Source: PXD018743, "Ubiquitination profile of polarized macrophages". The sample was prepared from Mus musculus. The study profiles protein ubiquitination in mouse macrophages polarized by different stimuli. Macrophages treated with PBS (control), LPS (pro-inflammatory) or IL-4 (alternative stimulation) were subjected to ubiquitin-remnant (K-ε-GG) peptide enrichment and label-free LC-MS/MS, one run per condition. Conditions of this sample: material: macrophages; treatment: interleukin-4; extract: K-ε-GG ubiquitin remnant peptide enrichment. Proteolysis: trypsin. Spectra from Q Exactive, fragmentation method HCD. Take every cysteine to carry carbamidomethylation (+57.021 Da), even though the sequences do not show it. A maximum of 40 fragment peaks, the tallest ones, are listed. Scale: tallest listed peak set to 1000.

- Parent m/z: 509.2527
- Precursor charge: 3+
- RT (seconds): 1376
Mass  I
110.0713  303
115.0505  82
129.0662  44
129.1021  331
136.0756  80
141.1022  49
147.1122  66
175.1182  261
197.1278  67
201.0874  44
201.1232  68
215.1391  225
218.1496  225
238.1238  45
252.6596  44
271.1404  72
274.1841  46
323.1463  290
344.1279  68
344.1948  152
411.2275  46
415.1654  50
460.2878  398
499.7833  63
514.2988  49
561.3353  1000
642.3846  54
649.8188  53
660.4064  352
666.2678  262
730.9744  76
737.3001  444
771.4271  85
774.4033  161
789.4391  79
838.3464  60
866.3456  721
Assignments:
147.1122 y1
218.1496 y2
460.2878 y3
561.3353 y4
660.4064 y5
789.4391 y6
323.1463 b3
666.2678 b6
737.3001 b7
866.3456 b8
129.1021 y1-H2O
201.1232 y2-NH3
771.4271 y6-H2O
838.3464 a8
201.0874 internal AE
344.1279 internal PMD
344.1948 internal TK(gg)
415.1654 internal PMDA
514.2988 internal VTK(gg)A
110.0713 Imm-H
Candidates, best first:
1. ANHPMDAEVTK(gg)AK (prob. 99%)
Modifications: a diglycine remnant of ubiquitin on K11
Molecular formula: C63H104N20O22S
Theoretical neutral mass: 1524.7355 Da
Precursor mass error: +0.5 ppm
Share of listed intensity explained: 77%
Bond coverage: 8 of 12
Order not fixed by the main ion series: A1-H3, P4-D6